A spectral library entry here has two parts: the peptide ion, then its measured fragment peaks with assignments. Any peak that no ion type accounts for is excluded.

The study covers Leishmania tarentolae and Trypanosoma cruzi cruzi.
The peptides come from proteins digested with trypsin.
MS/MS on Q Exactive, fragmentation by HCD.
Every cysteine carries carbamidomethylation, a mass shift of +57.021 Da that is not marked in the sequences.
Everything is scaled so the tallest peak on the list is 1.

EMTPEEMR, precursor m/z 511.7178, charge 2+
74.061 = 0.867 immonium T / 84.045 = 0.190 immonium E-H2O / 102.055 = 0.165 a1 / 104.053 = 0.091 immonium M / 158.093 = 0.046 y1-NH3 / 171.113 = 0.033 int. TP-CO / 175.119 = 0.189 y1 / 181.097 = 0.041 int. TP-H2O / 199.108 = 0.098 int. TP / 227.102 = 0.101 int. PE /
233.095 = 0.525 a2 / 243.080 = 0.156 b2-H2O / 261.090 = 0.250 b2 / 306.159 = 0.327 y2 / 331.151 = 0.065 y5++ / 344.127 = 0.157 b3-H2O / 356.146 = 0.068 int. PEE / 362.139 = 0.024 b3 / 417.191 = 0.023 y3-H2O / 435.202 = 0.250 y3 /
546.235 = 0.047 y4-H2O / 564.246 = 0.253 y4 / 644.277 = 0.035 y5-NH3 / 661.298 = 1.000 y5 / 762.345 = 0.265 y6
ID confidence: 0.99